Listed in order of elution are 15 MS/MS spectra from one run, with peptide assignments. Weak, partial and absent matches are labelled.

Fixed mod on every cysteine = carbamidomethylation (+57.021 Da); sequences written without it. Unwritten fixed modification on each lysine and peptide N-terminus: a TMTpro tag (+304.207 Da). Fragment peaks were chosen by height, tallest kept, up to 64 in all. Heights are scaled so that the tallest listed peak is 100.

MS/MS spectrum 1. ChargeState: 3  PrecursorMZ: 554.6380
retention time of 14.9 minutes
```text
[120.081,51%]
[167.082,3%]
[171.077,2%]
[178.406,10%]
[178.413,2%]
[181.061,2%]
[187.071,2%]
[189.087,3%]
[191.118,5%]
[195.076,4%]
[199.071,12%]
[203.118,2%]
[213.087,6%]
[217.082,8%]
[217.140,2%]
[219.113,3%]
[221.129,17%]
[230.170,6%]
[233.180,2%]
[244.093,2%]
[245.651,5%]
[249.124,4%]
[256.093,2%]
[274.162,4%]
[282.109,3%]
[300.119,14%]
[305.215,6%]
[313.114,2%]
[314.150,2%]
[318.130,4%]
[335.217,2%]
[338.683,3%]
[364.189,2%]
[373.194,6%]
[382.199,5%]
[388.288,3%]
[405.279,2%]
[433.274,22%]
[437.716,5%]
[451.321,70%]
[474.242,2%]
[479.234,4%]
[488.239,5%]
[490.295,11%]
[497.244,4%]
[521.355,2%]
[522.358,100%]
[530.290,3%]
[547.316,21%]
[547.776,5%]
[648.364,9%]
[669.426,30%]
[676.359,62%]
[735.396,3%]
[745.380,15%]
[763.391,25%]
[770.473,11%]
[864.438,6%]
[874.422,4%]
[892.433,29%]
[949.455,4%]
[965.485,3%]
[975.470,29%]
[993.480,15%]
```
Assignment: QGGESETFAK (high)
Matched intensity: 85%
Bonds covered: 9 of 9
Observed mass: 1660.892 Da
Marked peaks: y2 (522.358); y1 (451.321); b4 (676.359); imm F (120.081); y3 (669.426); b7-H2O (975.470); b6 (892.433); b5 (763.391); b1 (433.274); b3 (547.316); int TF-CO (221.129); b7 (993.480); b5-H2O (745.380); int SET-H2O (300.119); int ES-H2O (199.071); b2 (490.295); y4 (770.473); a4 (648.364); int ES (217.082); a6 (864.438); cleaved tag (305.215); int FA-CO (191.118); b6-H2O (874.422); int TF (249.124); int SET (318.130); a5 (735.396); b3-NH3 (530.290); int ES-CO (189.087); int FA (219.113); a7 (965.485); int GE (187.071); a1 (405.279); y3²⁺ (335.217); int GGE (244.093)

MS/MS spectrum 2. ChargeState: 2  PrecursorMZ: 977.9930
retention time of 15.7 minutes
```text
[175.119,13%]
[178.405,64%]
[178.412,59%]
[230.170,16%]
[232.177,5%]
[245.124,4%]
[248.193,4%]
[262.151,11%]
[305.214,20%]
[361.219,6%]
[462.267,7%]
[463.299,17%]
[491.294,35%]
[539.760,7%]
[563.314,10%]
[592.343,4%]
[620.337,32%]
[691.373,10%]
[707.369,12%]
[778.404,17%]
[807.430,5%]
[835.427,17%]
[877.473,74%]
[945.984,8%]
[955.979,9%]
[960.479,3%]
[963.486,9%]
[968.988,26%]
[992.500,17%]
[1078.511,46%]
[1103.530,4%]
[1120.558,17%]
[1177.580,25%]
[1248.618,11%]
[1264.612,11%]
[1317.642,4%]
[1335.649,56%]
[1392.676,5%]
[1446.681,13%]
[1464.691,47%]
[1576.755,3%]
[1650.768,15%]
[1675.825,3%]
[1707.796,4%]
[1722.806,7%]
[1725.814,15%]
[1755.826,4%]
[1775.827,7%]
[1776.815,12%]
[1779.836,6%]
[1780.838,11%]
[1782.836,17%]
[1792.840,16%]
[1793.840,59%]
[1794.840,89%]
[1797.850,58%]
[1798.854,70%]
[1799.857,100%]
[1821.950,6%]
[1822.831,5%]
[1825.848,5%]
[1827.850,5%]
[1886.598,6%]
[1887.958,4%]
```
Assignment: WESQQDVSQTTVSR (high)
Matched intensity: 46%
Bonds covered: 13 of 13
Observed mass: 1953.971 Da
Marked peaks: y8 (877.473); y12 (1335.649); y13 (1464.691); b6 (1078.511); b1 (491.294); b2 (620.337); precursor-H2O²⁺ (968.988); b7 (1177.580); cleaved tag (305.214); y9 (992.500); a1 (463.299); y10 (1120.558); y7 (778.404); b4 (835.427); y1 (175.119); y13-H2O (1446.681); b3 (707.369); y2 (262.151); y11 (1248.618); b8 (1264.612); y5 (563.314); y6 (691.373); b5 (963.486); y4 (462.267); y3 (361.219); b9 (1392.676); a4 (807.430); y2-NH3 (245.124); y12-H2O (1317.642); y10-NH3 (1103.530); a2 (592.343); b12-H2O (1675.825); b11-H2O (1576.755)

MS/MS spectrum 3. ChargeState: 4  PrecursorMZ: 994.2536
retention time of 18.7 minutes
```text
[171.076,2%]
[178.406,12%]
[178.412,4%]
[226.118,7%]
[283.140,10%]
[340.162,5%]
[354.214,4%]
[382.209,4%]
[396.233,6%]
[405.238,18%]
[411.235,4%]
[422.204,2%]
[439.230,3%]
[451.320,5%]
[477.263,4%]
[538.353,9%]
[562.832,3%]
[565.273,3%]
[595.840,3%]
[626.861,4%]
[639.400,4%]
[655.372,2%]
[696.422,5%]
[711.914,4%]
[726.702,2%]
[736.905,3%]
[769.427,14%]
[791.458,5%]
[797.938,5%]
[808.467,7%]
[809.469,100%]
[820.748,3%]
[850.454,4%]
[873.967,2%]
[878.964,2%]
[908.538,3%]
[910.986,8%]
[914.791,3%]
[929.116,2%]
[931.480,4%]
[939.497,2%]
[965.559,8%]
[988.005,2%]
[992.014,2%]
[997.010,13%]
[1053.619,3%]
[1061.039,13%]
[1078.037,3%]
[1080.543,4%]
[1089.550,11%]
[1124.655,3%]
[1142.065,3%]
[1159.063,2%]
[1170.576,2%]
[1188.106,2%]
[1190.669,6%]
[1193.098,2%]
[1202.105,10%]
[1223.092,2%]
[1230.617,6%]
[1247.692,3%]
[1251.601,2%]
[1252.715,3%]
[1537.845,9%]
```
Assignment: not identified
Observed mass: 3972.985 Da

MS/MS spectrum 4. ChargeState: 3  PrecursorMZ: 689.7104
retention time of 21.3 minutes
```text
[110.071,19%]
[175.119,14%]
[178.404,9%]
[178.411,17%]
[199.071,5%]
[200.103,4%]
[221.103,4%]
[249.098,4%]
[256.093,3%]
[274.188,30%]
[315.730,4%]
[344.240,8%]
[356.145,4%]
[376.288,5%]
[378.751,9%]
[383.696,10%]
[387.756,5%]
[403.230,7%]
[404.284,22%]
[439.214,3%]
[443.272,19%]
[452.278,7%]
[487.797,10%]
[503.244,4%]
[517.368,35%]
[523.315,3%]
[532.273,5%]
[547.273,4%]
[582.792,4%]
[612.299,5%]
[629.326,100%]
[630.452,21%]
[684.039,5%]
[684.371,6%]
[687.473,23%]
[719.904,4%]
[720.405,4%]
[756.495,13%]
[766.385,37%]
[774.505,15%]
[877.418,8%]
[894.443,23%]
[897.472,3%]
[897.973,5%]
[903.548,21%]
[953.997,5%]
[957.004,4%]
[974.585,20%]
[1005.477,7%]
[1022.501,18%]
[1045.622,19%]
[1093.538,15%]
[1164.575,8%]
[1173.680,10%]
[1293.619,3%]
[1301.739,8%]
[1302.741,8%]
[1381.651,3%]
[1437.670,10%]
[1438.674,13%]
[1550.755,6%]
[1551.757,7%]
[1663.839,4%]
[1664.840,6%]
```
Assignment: VILGSEAAQQHPEEVR (high)
Matched intensity: 84%
Bonds covered: 15 of 15
Observed mass: 2066.109 Da
Marked peaks: y5 (629.326); y6 (766.385); b2 (517.368); y2 (274.188); y7 (894.443); b4 (687.473); b1 (404.284); b3 (630.452); b6 (903.548); b7 (974.585); imm H (110.071); b8 (1045.622); y8 (1022.501); b5 (774.505); y9 (1093.538); y1 (175.119); y13 M+1 (1438.674); b5-H2O (756.495); y13 (1437.670); b9 (1173.680); y6²⁺ (383.696); y7-NH3 (877.418); y10 (1164.575); b10 M+1 (1302.741); b10 (1301.739); y14 M+1 (1551.757); y3 (403.230); y8-NH3 (1005.477); y14 (1550.755); precursor-NH3³⁺ M+1 (684.371); y15 M+1 (1664.840); a1 (376.288); b14²⁺ M+1 (897.973); precursor-NH3³⁺ (684.039); y4 (532.273); y5-NH3 (612.299); y8-NH3²⁺ (503.244); b11²⁺ M+1 (720.405); int AQ (200.103); b11²⁺ (719.904); y10²⁺ (582.792); int PEE (356.145); y9²⁺ (547.273); y15 (1663.839); b14²⁺ (897.472); y11 (1293.619); y7-NH3²⁺ (439.214)

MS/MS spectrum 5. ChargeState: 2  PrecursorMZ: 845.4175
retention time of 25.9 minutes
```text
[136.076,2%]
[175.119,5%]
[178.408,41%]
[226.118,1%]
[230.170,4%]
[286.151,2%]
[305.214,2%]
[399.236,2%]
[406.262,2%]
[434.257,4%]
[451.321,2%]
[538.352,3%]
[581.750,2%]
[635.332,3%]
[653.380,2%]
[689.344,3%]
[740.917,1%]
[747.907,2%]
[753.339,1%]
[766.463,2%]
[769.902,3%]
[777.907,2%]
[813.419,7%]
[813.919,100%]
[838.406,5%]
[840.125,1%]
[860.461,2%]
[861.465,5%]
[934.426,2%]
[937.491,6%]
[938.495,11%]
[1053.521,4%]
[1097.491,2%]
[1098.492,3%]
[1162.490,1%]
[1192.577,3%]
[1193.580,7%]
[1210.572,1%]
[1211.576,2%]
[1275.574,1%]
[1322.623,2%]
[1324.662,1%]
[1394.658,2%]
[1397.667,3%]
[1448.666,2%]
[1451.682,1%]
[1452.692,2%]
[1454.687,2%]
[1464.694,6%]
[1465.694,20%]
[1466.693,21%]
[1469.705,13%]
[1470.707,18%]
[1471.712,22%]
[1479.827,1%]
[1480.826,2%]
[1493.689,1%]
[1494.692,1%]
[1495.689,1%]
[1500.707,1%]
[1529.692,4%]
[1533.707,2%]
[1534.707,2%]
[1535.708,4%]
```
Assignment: EGM(ox)DMNYIIQR (fairly high)
Matched intensity: 11%
Bonds covered: 3 of 10
Observed mass: 1688.820 Da
Marked peaks: precursor-CH4SO²⁺ (813.419); y7 (937.491); y1 (175.119); b1 (434.257); b4-CH4SO (689.344); y10-CH4SO (1192.577); cleaved tag (305.214); b6-CH4SO (934.426); imm Y (136.076); y2-NH3 (286.151); y3-NH3 (399.236); a1 (406.262); b7-CH4SO (1097.491); b4 (753.339); b8-CH4SO (1210.572)

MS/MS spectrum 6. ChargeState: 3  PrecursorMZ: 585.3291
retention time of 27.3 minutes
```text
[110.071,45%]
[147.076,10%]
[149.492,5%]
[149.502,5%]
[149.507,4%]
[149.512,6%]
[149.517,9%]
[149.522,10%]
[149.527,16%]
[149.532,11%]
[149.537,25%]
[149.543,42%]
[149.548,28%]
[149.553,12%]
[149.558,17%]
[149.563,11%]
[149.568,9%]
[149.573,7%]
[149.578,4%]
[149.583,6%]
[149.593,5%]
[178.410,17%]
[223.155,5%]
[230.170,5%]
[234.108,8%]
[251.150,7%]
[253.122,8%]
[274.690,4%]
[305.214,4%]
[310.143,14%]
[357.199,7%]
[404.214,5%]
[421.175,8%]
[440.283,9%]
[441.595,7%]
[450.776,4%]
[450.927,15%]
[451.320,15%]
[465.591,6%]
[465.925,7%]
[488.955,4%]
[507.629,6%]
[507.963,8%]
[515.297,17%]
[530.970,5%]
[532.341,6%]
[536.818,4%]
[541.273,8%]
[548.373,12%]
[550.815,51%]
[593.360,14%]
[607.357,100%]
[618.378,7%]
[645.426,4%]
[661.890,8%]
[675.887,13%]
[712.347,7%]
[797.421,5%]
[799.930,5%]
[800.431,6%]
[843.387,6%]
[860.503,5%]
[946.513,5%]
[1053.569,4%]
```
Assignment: not identified
Observed mass: 1752.965 Da

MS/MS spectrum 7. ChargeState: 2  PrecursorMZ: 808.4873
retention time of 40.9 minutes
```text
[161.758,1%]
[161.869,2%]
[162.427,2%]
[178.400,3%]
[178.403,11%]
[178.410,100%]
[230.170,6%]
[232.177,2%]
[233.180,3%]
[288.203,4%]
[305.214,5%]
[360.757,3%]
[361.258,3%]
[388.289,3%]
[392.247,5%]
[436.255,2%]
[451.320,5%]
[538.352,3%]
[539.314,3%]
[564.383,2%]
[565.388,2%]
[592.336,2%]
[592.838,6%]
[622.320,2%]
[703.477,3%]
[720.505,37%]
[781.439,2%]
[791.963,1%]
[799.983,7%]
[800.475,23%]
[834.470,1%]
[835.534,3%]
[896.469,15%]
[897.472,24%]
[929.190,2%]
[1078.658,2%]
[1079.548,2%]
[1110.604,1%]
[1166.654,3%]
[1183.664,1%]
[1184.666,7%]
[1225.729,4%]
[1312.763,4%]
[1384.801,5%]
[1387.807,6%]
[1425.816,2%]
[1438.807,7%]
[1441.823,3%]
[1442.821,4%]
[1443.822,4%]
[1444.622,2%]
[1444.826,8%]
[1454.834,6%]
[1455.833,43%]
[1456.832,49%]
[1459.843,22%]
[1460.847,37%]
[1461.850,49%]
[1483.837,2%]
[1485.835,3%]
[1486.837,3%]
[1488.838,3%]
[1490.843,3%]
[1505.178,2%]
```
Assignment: SFLEDIRK (fairly high)
Matched intensity: 13%
Bonds covered: 5 of 7
Observed mass: 1614.960 Da
Marked peaks: y3 (720.505); b5 (896.469); y1 (451.320); cleaved tag (305.214); b1 (392.247); y4 (835.534); y3-NH3 (703.477); b2 (539.314); b4 (781.439)

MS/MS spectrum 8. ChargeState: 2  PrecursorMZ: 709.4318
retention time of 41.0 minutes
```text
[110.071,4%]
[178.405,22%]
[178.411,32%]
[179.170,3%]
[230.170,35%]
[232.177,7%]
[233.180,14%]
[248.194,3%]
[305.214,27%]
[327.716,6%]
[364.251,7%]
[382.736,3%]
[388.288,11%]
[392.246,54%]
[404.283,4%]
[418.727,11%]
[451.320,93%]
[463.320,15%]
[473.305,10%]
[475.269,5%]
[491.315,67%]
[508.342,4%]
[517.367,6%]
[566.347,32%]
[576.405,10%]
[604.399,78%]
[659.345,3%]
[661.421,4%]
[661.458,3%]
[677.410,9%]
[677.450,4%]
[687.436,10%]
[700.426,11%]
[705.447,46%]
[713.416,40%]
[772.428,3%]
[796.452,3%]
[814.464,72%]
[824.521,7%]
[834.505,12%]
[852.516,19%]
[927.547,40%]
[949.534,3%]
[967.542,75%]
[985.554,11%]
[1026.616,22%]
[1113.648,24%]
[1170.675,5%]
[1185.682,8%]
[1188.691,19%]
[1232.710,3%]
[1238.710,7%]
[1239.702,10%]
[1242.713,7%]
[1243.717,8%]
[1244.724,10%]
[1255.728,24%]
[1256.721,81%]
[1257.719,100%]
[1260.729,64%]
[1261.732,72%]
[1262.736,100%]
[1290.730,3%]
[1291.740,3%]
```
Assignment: SVITFDK (high)
Matched intensity: 50%
Bonds covered: 6 of 6
Observed mass: 1416.849 Da
Marked peaks: y1 (451.320); b3 (604.399); b6 (967.542); y4 (814.464); b2 (491.315); b1 (392.246); b4 (705.447); y5 (927.547); y3 (713.416); y2 (566.347); cleaved tag (305.214); y6 (1026.616); b5 (852.516); a2 (463.320); b5-H2O (834.505); precursor-H2O²⁺ (700.426); b2-H2O (473.305); b4-H2O (687.436); a3 (576.405); a1 (364.251); a5 (824.521); a4 (677.450); y4-H2O (796.452); b6-H2O (949.534)

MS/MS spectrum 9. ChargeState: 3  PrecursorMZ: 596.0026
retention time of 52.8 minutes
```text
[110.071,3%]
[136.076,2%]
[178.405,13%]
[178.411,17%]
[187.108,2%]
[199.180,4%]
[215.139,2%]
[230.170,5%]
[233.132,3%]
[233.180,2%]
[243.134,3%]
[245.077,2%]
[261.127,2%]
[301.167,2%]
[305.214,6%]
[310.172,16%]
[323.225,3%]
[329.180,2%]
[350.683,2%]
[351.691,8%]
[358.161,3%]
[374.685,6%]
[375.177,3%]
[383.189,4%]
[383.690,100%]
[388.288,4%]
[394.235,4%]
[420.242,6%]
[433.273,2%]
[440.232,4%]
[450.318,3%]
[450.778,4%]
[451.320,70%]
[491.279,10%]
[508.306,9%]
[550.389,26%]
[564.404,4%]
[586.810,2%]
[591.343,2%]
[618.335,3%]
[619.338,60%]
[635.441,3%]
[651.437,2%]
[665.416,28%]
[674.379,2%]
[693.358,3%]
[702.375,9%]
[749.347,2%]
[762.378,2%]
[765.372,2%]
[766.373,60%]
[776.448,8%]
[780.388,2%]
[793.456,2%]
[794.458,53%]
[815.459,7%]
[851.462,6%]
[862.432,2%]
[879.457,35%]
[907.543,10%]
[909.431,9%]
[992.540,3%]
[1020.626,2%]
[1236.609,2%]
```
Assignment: DAQM(ox)LIEDVK (high)
Matched intensity: 62%
Bonds covered: 9 of 9
Observed mass: 1784.986 Da
Marked peaks: y1 (451.320); b3 (619.338); b4 (766.373); y4 (794.458); b5 (879.457); y3 (665.416); y2 (550.389); y5 (907.543); b2 (491.279); b4-CH4SO (702.375); y4-H2O (776.448); b5-CH4SO (815.459); b1 (420.242); cleaved tag (305.214); a5 (851.462); int IE (243.134); int IED (358.161); b6 (992.540); int M(ox)L-CO (233.132); b4-NH3 (749.347); b8 (1236.609); int IE-CO (215.139); int ED (245.077); a3 (591.343); y6 (1020.626); b5-NH3 (862.432); int M(ox)L (261.127)

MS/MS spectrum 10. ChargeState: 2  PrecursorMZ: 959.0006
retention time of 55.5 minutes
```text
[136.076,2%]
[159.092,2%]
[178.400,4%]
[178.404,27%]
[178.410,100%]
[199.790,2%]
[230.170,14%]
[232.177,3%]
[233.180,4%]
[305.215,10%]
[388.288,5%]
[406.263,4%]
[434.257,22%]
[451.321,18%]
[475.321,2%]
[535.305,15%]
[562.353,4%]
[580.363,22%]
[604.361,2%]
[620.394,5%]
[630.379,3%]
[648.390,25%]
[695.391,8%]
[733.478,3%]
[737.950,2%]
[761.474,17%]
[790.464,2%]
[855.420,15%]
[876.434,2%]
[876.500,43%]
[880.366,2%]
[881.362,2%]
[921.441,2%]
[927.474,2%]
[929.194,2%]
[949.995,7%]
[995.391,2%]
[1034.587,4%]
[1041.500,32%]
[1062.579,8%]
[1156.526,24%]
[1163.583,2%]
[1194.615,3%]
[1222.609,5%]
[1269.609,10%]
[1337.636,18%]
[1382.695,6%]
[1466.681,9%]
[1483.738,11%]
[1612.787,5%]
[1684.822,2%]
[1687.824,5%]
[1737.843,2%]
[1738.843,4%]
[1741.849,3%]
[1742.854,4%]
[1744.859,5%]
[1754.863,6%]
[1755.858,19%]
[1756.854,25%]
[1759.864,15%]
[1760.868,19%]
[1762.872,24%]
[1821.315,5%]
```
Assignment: ETLIDWCDEK (high)
Matched intensity: 52%
Bonds covered: 9 of 9
Observed mass: 1915.987 Da
Marked peaks: b5 (876.500); y5 (1041.500); b3 (648.390); y6 (1156.526); y2 (580.363); b1 (434.257); y1 (451.321); b8 (1337.636); b4 (761.474); b2 (535.305); y4 (855.420); y9 (1483.738); y7 (1269.609); cleaved tag (305.215); b9 (1466.681); b6 (1062.579); y3 (695.391); precursor-H2O²⁺ (949.995); y8 (1382.695); a3 (620.394); b7 (1222.609); y2-H2O (562.353); a6 (1034.587); a1 (406.263); b3-H2O (630.379); a4 (733.478); a7 (1194.615); imm W (159.092)

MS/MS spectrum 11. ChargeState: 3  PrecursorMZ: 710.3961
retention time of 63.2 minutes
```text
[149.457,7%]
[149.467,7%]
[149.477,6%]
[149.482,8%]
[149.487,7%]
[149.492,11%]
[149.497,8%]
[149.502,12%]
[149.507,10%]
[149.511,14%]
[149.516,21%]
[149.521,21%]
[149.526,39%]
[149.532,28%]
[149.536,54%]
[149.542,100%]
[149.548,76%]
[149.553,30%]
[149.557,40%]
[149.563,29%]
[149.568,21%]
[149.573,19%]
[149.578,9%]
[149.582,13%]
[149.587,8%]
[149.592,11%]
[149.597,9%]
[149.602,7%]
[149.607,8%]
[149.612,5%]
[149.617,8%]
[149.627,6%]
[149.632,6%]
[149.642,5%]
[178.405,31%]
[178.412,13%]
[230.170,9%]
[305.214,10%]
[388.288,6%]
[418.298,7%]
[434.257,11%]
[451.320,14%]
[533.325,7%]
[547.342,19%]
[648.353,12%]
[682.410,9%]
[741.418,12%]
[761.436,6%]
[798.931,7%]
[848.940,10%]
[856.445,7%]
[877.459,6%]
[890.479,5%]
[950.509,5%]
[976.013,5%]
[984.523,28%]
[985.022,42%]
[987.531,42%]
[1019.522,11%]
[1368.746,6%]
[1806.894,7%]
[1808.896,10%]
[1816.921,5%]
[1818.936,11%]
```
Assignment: LDDIEEFENIRK (fairly high)
Matched intensity: 10%
Bonds covered: 7 of 11
Observed mass: 2128.166 Da
Marked peaks: y1 (451.320); b3 (648.353); y9²⁺ (741.418); b6 (1019.522); cleaved tag (305.214); y11²⁺ (856.445); b2 (533.325); y10²⁺ (798.931); b1 (418.298); b4 (761.436); y8 (1368.746); b5 (890.479)

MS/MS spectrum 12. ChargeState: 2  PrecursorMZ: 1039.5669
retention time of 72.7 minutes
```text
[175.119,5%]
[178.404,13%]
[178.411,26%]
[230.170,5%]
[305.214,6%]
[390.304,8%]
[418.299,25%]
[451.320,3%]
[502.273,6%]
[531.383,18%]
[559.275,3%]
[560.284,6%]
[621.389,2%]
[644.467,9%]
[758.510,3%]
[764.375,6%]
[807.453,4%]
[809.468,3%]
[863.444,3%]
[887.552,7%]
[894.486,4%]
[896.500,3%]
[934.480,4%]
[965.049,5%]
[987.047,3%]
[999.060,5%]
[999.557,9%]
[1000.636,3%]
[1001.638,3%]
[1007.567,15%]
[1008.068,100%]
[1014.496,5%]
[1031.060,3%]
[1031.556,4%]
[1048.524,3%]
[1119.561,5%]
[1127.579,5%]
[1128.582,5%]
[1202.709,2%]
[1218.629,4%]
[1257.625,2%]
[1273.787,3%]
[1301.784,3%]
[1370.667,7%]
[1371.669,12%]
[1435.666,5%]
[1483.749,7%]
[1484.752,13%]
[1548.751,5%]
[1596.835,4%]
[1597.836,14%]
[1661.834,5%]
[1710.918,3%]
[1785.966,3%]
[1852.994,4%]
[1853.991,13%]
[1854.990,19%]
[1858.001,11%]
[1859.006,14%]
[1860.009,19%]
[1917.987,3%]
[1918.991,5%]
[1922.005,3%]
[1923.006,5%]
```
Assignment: LIINELSNVM(ox)EANAAR (high)
Matched intensity: 28%
Bonds covered: 8 of 15
Observed mass: 2077.119 Da
Marked peaks: b1 (418.299); b2 (531.383); precursor-CH4SO²⁺ (1007.567); b3 (644.467); a1 (390.304); b5 (887.552); y14-CH4SO (1483.749); y13-CH4SO (1370.667); cleaved tag (305.214); y5 (502.273); y1 (175.119); y11-CH4SO M+1 (1128.582); y10-CH4SO (1014.496); y11-CH4SO (1127.579); y15-CH4SO (1596.835); precursor-NH3²⁺ M+1 (1031.556); b6 M+1 (1001.638); b4 (758.510); b6 (1000.636); precursor-NH3²⁺ (1031.060)

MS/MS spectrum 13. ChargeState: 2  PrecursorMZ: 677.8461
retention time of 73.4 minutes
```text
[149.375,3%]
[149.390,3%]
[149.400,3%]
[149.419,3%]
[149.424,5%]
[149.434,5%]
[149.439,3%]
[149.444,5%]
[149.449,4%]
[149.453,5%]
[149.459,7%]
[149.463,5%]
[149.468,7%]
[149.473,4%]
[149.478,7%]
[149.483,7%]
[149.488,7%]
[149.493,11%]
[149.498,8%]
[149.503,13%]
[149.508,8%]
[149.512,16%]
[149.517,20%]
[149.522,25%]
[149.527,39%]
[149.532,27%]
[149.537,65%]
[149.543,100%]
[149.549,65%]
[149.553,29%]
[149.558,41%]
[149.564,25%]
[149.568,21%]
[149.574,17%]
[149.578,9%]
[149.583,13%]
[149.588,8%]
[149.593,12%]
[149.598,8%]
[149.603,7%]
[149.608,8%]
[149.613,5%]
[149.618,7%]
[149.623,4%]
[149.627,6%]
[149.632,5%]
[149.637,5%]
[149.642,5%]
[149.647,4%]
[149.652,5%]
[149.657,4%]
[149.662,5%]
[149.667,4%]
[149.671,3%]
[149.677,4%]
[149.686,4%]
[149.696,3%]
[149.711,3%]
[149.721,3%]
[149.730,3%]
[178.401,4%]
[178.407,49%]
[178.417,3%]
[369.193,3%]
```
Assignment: none found
Observed mass: 1353.678 Da

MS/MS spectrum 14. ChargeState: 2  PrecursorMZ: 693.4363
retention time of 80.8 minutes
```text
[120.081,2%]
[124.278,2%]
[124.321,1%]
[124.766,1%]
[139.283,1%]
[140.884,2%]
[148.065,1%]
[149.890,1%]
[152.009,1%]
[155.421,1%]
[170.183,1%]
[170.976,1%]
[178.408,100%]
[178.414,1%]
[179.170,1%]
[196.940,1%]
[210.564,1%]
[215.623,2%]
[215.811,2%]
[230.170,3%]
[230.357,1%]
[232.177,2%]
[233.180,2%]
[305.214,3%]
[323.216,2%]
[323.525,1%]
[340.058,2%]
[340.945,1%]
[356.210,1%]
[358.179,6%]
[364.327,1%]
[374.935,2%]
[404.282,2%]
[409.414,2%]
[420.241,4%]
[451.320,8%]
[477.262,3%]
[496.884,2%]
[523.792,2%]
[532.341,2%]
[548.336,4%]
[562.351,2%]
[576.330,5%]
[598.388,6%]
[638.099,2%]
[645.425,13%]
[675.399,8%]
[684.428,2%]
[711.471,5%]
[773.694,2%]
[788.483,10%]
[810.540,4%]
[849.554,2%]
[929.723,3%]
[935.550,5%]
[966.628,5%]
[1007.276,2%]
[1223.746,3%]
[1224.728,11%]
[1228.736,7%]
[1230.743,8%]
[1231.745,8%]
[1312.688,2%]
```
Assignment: DGVVLFK (high)
Matched intensity: 25%
Bonds covered: 6 of 6
Observed mass: 1384.858 Da
Marked peaks: b5 (788.483); b4 (675.399); y1 (451.320); y2 (598.388); b3 (576.330); y6 (966.628); y3 (711.471); b6 (935.550); a3 (548.336); b1 (420.241); y4 (810.540); cleaved tag (305.214); b2 (477.262); precursor-H2O²⁺ (684.428); imm F (120.081)

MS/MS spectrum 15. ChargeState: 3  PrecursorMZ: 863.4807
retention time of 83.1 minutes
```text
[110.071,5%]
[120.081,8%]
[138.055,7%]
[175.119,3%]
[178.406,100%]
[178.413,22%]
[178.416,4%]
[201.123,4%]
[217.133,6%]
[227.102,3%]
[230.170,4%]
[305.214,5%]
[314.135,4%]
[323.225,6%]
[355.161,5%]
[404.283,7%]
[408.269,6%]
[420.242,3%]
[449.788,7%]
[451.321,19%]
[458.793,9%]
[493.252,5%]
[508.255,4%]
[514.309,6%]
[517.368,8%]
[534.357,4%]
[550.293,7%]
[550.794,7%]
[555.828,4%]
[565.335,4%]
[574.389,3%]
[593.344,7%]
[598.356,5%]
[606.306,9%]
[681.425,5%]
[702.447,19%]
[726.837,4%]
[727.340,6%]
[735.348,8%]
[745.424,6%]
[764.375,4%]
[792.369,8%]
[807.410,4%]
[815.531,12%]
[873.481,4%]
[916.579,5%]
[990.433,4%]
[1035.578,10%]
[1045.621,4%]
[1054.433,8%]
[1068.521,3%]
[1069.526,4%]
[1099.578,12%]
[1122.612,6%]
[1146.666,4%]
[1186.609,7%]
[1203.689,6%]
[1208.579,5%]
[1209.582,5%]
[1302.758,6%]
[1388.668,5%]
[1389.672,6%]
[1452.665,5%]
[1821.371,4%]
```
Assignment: no reliable match
Observed mass: 2587.420 Da
Several fragments fit a peptide of similar m/z: VLGQLTETGVVSPEQFM(ox)K (3+, m/z 863.15): y1 (451.321); b2 (517.368); b3 (574.389); y2 (598.356); b4 (702.447); y3 (745.424); b5 (815.531); y4 (873.481); b6 (916.579); b7 (1045.621); y6 (1099.578); b8 (1146.666); y7 (1186.609); b9 (1203.689); b10 (1302.758)

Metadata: The sample was taken from Homo sapiens. Enzyme used for proteolysis: trypsin. How were the spectra acquired? On Orbitrap Fusion Lumos, using HCD.